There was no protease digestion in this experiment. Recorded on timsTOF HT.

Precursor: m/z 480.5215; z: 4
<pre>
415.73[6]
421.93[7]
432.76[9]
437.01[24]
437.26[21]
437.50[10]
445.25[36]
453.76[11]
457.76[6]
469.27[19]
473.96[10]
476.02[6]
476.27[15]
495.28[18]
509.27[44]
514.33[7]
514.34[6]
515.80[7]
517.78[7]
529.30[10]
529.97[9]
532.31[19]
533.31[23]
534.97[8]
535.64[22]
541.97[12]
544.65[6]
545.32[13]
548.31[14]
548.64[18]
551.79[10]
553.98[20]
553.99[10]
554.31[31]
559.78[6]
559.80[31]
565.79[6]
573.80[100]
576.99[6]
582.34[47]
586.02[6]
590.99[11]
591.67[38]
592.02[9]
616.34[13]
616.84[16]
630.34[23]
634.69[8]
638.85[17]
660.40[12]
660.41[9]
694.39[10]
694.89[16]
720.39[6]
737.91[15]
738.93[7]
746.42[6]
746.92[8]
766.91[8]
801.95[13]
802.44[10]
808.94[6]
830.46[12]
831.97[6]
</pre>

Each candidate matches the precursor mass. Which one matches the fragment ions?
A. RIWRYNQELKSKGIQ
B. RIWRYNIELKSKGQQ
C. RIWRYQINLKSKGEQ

Candidate A: RIWRYNQELKSKGIQ.

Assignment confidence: 0.99
Identified fragments: 573.80 is b8 2+; 509.27 is b7 2+; 591.67 is b14 3+; 445.25 is b6 2+; 554.31 is b13 3+ M+1; 630.34 is b9 2+; 553.98 is b13 3+; 532.31 is y5; 694.89 is b10 2+ M+1; 476.27 is precursor-NH3 4+; 737.91 is b11 2+; 801.95 is b12 2+; 830.46 is b13 2+; 660.40 is y6; 694.39 is b10 2+; 534.97 is b12 3+; 515.80 is y9 2+; 476.02 is precursor-H2O 4+